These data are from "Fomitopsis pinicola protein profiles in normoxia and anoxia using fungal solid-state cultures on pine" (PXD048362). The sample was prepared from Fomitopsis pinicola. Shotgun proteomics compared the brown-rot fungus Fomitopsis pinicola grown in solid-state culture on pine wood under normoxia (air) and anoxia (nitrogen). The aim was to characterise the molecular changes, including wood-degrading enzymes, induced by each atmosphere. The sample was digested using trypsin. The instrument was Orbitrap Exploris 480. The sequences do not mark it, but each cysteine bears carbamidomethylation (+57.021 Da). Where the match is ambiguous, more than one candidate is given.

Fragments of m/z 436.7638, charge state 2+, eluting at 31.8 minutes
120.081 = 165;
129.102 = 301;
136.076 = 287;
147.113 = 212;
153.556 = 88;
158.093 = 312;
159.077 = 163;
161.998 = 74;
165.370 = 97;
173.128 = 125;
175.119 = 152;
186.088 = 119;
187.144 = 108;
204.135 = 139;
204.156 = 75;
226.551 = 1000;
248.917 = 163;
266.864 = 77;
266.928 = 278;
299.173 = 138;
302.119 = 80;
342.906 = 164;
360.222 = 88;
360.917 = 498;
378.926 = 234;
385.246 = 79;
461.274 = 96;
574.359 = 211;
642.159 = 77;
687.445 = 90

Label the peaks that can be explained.
147.113	y1
204.135	y2
360.222	y4
461.274	y5
574.359	y6
687.445	y7
186.088	b2
299.173	b3
129.102	y1-H2O
158.093	a2
385.246	internal LLTG

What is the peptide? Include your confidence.
NALLTGVGK
How sure: firm, 99%

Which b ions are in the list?
b2 and b3.

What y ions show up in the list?
y1, y2, y4, y5, y6 and y7.